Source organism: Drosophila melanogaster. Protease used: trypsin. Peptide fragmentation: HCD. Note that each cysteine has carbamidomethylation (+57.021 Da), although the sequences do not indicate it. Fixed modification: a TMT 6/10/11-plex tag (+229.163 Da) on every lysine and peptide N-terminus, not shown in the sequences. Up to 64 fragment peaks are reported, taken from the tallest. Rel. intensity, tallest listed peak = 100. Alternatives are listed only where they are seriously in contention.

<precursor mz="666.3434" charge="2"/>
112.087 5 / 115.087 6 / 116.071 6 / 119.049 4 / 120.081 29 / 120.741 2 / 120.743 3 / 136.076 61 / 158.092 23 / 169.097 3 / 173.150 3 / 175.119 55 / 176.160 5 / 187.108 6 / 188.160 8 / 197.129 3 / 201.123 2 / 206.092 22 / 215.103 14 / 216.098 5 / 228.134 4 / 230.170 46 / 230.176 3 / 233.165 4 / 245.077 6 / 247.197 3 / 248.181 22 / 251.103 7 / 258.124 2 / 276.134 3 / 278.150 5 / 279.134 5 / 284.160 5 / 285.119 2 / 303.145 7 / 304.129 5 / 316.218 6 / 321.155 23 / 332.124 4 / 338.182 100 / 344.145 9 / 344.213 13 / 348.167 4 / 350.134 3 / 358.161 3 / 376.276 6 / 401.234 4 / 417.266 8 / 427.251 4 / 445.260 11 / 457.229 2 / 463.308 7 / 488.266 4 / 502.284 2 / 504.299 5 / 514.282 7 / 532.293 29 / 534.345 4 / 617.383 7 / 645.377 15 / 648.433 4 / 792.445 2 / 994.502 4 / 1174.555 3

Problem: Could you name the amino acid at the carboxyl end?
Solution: Arginine (R)

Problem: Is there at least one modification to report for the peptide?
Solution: No reportable modification.

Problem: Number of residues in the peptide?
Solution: 9 residues in total.

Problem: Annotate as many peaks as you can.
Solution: {"y2": 338.182, "Imm-Y": 136.076, "y1": 175.119, "intact tag": 230.170, "Imm-F": 120.081, "b3": 532.293, "y2-17": 321.155, "y1-17": 158.092, "b4": 645.377, "b1": 344.213, "b2": 445.260, "a2": 417.266, "b3-18": 514.282, "a4": 617.383, "a1": 316.218, "a3": 504.299, "Imm-R-17": 112.087, "b7": 994.502, "b2-18": 427.251, "internal-FSD-18": 332.124, "internal-FSD": 350.134, "internal-SI": 201.123, "b5": 792.445}

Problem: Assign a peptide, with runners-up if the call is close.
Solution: NTSIFSDYR
Probability: 99%

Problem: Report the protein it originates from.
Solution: Ribosomal L1 domain-containing protein CG13096 (CG13096, Q9VLK2), residues 294 to 302.